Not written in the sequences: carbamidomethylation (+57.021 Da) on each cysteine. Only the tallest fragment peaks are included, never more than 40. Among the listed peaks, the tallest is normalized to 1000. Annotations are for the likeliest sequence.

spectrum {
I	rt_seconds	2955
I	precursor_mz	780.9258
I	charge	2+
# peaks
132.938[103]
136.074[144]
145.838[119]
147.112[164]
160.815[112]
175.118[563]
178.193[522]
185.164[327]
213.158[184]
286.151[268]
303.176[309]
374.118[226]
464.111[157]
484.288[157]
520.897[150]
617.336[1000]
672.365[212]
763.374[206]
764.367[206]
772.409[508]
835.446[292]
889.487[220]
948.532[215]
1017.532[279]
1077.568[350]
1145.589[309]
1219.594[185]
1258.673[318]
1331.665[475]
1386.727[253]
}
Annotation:
mz,ion
175.118,y1
303.176,y2
835.446,y6
948.532,y7
1077.568,y8
617.336,y9²⁺
213.158,b2
484.288,b4
1017.532,b8
1145.589,b9
1258.673,b10
1386.727,b11
286.151,y2-NH3
1331.665,y10-NH3
185.164,a2
772.409,prec-NH3²⁺
136.074,Imm-Y
Putative IDs:
  VIDRELYQQLQR [99%]
Precursor mass error: -3.2 ppm; Cleavages seen: 9 of 11; Source protein: Plectin (PLEC, Q15149); Protein positions: 3128-3139; Species: Homo sapiens; Neutral mass: 1559.837 Da; Order taken from the database: V1-I2, Y7-Q8

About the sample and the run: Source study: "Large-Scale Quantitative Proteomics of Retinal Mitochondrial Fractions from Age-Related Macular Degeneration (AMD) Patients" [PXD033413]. Species sampled: Homo sapiens. Sample details: material: retinal pigment epithelium, organelle-enriched fraction; clinical group: no AMD (Minnesota Grading System stage 1). Enzyme: trypsin. Tandem mass spectra were obtained on Orbitrap Fusion Lumos.